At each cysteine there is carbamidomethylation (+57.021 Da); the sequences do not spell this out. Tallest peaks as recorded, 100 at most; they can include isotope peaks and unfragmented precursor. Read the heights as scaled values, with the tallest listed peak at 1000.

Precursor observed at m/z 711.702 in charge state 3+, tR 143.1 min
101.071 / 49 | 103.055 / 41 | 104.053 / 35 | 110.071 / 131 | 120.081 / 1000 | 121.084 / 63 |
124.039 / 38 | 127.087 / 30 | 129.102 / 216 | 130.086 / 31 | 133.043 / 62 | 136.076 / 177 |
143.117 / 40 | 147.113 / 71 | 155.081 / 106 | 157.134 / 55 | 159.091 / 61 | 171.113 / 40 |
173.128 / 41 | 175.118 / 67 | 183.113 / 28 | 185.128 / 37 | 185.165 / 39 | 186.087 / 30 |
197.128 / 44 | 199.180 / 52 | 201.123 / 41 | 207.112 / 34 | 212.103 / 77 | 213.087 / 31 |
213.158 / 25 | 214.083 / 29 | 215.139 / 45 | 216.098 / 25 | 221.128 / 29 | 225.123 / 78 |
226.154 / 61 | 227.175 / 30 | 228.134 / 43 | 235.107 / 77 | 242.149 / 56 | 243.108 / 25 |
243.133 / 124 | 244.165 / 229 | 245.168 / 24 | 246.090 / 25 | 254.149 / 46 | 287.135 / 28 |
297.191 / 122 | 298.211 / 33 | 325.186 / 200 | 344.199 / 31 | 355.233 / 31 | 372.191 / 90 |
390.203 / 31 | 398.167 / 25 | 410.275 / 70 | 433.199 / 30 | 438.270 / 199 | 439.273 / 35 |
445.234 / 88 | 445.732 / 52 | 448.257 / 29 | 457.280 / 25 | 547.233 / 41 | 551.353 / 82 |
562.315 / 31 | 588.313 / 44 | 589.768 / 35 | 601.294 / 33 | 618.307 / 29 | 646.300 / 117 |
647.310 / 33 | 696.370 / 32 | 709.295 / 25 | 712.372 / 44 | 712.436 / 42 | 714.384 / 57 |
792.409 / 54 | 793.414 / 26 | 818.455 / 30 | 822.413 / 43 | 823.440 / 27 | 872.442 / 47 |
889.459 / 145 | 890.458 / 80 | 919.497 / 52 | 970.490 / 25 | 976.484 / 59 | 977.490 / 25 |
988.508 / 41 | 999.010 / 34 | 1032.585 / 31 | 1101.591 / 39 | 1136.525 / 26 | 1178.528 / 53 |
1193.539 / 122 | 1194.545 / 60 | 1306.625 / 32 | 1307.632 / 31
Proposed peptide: [Formyl]-LTFPGGLLIGCSPGFMNVPK (confidence 75%); alternatively LT[Formyl]FPGGLLIGCSPGFMNVPK (confidence 15%)
Same sequence; the site is what is uncertain.
Source protein: Electron transfer flavoprotein-ubiquinone oxidoreductase, mitochondrial (Etfdh, Q921G7)
Species: Mus musculus
Fragment ions for the first candidate:
imm(M): 104.05
imm(F): 120.08
imm(F) M+1: 121.08
y1-H2O: 129.10
y1-NH3: 130.09
imm(C(cam)): 133.04
y1: 147.11
int(PGG): 212.10
a2: 215.14
b2-H2O: 225.12
y2-H2O: 226.15
int(GGL): 228.13
b2: 243.13
y2: 244.17
y2 M+1: 245.17
int(PGGL): 325.19
b3-H2O: 372.19
b3: 390.20
int(PGGLL): 438.27
int(PGGLL) M+1: 439.27
y8^2: 445.23
y4: 457.28
int(PGFMN): 547.23
int(PGGLLI): 551.35
y5: 588.31
b6: 601.29
int(PGFMNV): 646.30
b7-H2O: 696.37
b7: 714.38
y7: 792.41
y7 M+1: 793.41
y17^2: 872.44
y8: 889.46
y8 M+1: 890.46
y9: 976.48
y9 M+1: 977.49
y10: 1136.53
y11: 1193.54
y11 M+1: 1194.55
y12: 1306.63
y12 M+1: 1307.63

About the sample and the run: The analysed material came from Mus musculus. Experimental condition: genotype: wild type; material: heart; extract: integral membrane fraction (carbonate-extracted); time: adult. Peptides were produced with trypsin as the protease.